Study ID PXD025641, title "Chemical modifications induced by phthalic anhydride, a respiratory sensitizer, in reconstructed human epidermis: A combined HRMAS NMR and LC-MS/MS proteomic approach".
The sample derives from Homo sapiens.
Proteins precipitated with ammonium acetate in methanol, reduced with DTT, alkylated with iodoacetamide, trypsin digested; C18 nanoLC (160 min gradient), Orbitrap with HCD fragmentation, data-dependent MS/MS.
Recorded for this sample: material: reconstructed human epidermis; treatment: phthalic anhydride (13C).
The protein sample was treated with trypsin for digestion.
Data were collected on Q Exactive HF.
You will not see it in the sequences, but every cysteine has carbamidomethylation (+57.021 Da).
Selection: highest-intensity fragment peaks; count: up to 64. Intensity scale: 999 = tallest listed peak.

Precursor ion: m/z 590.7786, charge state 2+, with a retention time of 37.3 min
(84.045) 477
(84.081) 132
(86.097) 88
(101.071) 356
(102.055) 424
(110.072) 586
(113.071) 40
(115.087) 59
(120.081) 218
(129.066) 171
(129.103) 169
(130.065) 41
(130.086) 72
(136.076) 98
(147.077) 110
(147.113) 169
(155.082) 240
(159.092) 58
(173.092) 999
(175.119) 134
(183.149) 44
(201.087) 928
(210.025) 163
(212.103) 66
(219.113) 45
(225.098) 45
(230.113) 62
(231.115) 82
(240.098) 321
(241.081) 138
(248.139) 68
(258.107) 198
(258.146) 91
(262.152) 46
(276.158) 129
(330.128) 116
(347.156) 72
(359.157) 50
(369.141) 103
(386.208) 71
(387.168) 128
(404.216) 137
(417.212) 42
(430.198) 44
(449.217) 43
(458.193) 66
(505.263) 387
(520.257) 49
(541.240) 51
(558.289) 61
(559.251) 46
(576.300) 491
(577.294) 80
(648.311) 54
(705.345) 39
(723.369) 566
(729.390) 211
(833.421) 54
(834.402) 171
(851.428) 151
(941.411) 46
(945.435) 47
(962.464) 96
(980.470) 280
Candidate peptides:
* AEEQFATQEK (prob. 99%)
Modifications: none
Calculated mass: 1179.5408 Da
Precursor error: +1.6 ppm
Cleavages seen: 8 of 9
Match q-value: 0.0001
Taxon: Homo sapiens
Labelled peaks:
84.045  E-H2O immonium
84.081  K-NH3 immonium
101.071  Q immonium
102.055  E immonium
120.081  F immonium
129.103  y1-H2O+
130.086  y1-NH3+
147.113  y1+
173.092  a2+
201.087  b2+
212.103  int(TQ-H2O)
219.113  int(FA)
230.113  int(TQ)
240.098  int(EQ-H2O)
258.107  int(EQ)
258.146  y2-H2O+
276.158  y2+
330.128  b3+
359.157  int(TQE)
386.208  y3-H2O+
404.216  y3+
417.212  y7-H2O++
458.193  b4+
505.263  y4+
558.289  y5-H2O+
576.300  y5+
723.369  y6+
833.421  y7-H2O+
834.402  y7-NH3+
851.428  y7+
962.464  y8-H2O+
980.470  y8+